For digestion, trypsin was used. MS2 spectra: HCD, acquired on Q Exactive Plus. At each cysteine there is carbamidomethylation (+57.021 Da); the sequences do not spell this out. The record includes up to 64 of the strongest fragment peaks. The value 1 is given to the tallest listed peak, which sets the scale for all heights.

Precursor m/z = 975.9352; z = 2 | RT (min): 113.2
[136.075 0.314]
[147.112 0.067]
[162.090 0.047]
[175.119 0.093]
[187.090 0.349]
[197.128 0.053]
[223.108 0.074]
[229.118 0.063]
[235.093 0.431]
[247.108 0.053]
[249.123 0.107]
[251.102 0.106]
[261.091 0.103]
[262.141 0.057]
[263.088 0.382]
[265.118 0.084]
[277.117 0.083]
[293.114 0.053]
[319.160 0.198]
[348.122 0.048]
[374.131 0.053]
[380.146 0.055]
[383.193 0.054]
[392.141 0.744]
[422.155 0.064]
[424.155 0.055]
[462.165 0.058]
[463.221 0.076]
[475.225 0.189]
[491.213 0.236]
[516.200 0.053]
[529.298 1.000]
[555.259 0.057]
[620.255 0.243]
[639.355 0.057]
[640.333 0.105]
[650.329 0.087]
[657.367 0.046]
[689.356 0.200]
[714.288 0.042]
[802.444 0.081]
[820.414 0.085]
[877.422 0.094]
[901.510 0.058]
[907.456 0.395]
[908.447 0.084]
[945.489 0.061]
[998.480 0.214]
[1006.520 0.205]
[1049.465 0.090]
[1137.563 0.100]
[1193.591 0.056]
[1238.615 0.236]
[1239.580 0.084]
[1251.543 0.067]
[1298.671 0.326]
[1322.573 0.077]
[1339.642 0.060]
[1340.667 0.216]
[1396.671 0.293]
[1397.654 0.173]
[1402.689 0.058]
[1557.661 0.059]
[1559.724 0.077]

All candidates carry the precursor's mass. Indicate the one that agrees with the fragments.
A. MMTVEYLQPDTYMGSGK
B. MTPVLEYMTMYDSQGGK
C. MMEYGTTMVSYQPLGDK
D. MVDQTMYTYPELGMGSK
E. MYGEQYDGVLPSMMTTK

C

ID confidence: firm
Ion assignments:
Y immonium: 136.075
y1: 147.112
int. SY-CO: 223.108
a2: 235.093
int. SY: 251.102
int. ME: 261.091
y2: 262.141
b2: 263.088
int. EY-CO: 265.118
int. EY: 293.114
y3: 319.160
int. PLGD: 383.193
int. MEY: 424.155
y5: 529.298
y6-H2O: 639.355
y6-NH3: 640.333
y6: 657.367
y7: 820.414
y8: 907.456
y9: 1006.520
y10: 1137.563
y11: 1238.615
y12: 1339.642
y13: 1396.671
y14: 1559.724